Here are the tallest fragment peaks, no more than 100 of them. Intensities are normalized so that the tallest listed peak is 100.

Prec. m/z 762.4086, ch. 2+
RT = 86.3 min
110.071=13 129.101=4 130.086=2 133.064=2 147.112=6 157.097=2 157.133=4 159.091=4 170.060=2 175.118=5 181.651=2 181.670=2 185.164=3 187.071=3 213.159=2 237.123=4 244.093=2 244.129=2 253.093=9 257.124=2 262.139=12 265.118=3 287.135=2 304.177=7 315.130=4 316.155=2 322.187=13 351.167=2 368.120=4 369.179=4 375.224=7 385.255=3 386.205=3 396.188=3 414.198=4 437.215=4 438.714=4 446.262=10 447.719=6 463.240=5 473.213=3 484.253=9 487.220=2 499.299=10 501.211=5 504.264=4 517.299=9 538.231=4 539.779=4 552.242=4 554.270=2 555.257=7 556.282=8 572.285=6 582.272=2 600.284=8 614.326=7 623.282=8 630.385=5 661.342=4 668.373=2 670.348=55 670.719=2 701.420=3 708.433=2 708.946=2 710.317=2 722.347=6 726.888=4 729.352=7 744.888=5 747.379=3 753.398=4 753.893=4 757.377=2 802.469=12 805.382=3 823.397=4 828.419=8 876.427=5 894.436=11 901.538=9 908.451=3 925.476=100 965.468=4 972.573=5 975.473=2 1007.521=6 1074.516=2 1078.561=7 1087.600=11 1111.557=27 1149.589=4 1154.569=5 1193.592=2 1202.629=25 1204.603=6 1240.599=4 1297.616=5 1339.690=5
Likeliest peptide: ALHDDAVTALAALDK [high, 99%]
Modifications: none; Chemical formula: C66H110N18O23; Monoisotopic mass: 1522.7991 Da; Mass error: +2.3 ppm; Matched intensity: 50%; Cleavages seen: 14 of 14; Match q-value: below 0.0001; Source protein: Glutamate decarboxylase (gadB, I6YG46); Residues: 432-446; Protein's organism: Mycobacterium tuberculosis; Neutral mass: 1522.803 Da
Ions assigned: imm H 110.071, y1-18 129.101, y1-17 130.086, y1 147.112, a2 157.133, int DA 187.071, y2-18 244.129, int HD 253.093, y2 262.139, b3-18 304.177, b3 322.187, int HDD 368.120, y3 375.224, b4 437.215, b9-18(2+) 438.714, y4 446.262, b9(2+) 447.719, b10(2+) 504.264, y5 517.299, b11(2+) 539.779, b5 552.242, b6 623.282, y6 630.385, y13-18(2+) 661.342, y13(2+) 670.348, y7 701.420, b7 722.347, y14(2+) 726.888, prec-18(2+) 753.398, prec-17(2+) 753.893, y8 802.469, b8-18 805.382, b8 823.397, b9-18 876.427, b9 894.436, y9 901.538, y10 972.573, b10 1007.521, b11 1078.561, y11 1087.600, b12 1149.589, y12 1202.629, y13 1339.690
Probably mixed in: VGAGEWPVDDNPLR [z=2] - b2 157.097, y1 175.118, y3 385.255, b5 414.198, y4 499.299, y5 614.326, y6 729.352, y7 828.419, y8 925.476, y9 1111.557, y10 1240.599, y11 1297.616

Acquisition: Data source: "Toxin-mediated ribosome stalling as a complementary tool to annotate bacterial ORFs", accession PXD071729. The sample originates from Mycobacterium tuberculosis H37Rv. Enzyme used for proteolysis: trypsin. MS/MS acquired on Orbitrap Eclipse.